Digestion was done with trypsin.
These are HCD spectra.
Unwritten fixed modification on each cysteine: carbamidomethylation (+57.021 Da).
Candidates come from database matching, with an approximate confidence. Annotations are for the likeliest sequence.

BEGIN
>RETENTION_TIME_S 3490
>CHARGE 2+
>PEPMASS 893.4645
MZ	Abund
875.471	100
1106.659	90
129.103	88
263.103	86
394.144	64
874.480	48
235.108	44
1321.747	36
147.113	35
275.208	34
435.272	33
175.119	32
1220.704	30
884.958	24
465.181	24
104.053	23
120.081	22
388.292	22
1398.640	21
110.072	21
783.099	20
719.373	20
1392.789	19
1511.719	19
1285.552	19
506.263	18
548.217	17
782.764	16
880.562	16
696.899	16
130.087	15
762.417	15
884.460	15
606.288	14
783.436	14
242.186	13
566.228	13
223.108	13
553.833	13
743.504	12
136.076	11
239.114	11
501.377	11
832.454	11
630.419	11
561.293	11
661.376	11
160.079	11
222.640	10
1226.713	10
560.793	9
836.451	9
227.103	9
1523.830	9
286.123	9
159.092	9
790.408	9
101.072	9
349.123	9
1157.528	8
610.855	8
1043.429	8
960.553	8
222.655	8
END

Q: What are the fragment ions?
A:
| m/z | ion |
|---|---|
| 147.11 | y1 +K |
| 275.21 | y2 +K |
| 388.29 | y3 +L |
| 501.38 | y4 +I |
| 630.42 | y5 +E |
| 743.50 | y6 +L |
| 880.56 | y7 +H |
| 1106.66 | y9 +PE |
| 553.83 | y9++ |
| 1220.70 | y10 +N |
| 610.86 | y10++ |
| 1321.75 | y11 +T |
| 661.38 | y11++ |
| 1392.79 | y12 +A |
| 696.90 | y12++ |
| 1523.83 | y13 +M |
| 762.42 | y13++ |
| 263.10 | b2 +DF |
| 394.14 | b3 +M |
| 465.18 | b4 +A |
| 566.23 | b5 +T |
| 1043.43 | b9 |
| 1285.55 | b11 +LE |
| 1398.64 | b12 +I |
| 1511.72 | b13 +L |
| 129.10 | y1-H2O |
| 130.09 | y1-NH3 |
| 548.22 | b5-H2O |
| 235.11 | a2 |
| 884.46 | p-H2O++ |
| 884.96 | p-NH3++ |
| 227.10 | int. PE |
| 242.19 | int. LK |
| 606.29 | int. PEHLE |
| 719.37 | int. PEHLEI |
| 104.05 | immonium M |
| 110.07 | immonium H |
| 120.08 | immonium F |

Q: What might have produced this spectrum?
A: DFMATNPEHLEILKK
Est. probability: 0.99

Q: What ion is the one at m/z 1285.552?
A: It is b11 at m/z 1285.552: the first 11 residues (DFMATNPEHLE), charge 1+.

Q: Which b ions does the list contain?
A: b2, b3, b4, b5, b9, b11, b12 and b13.

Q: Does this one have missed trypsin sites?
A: Yes; the enzyme missed 1, after K14.

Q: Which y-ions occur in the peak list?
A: y1, y2, y3, y4, y5, y6, y7, y9, y10, y11, y12 and y13.